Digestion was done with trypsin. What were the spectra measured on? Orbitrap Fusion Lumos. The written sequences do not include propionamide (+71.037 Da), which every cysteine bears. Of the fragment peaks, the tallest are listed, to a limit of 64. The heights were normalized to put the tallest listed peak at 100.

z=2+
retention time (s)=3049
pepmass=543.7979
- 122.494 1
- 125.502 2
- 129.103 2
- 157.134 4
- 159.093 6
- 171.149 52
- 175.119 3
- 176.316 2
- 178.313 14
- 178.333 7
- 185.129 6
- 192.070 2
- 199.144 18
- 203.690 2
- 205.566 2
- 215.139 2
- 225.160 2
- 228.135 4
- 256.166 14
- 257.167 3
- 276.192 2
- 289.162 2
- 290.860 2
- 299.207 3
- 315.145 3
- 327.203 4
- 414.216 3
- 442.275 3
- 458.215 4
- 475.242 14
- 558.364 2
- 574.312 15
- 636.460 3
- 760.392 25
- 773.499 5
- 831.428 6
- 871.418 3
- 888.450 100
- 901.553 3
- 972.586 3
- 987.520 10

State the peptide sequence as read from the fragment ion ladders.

Given a precursor m/z of 543.7979 and a charge of 2+, the neutral mass equals 1085.581 Da.

Stepping through the y ions from the C-terminus, beginning from water plus a proton (19.018):
y1 175.119: +156.101 = R
y2 289.162: +114.043 = N
y3 475.242: +186.080 = W
y4 574.312: +99.070 = V
y5 760.392: +186.080 = W
y6 831.428: +71.036 = A
y7 888.450: +57.022 = G
y8 987.520: +99.070 = V
MH+ exceeds the last y ion by 99.07, corresponding to V

b-ion ladder, read starting at the N-terminus, from a single proton (1.007):
b2 199.144: +198.137 = possibly V + V
b3 256.166: +57.022 = G
b4 327.203: +71.037 = A

The matched peptide is VVGAWVWNR, calculated mass 1085.577 Da.

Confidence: firm
Assigned peaks:
* 175.119 = y1
* 289.162 = y2
* 475.242 = y3
* 574.312 = y4
* 760.392 = y5
* 831.428 = y6
* 888.450 = y7
* 987.520 = y8
* 199.144 = b2
* 256.166 = b3
* 327.203 = b4
* 458.215 = y3-NH3
* 871.418 = y7-NH3
* 171.149 = a2
* 299.207 = a4
* 228.135 = internal-VGA
* 315.145 = internal-GAW
* 414.216 = internal-VGAW
* 159.093 = immonium W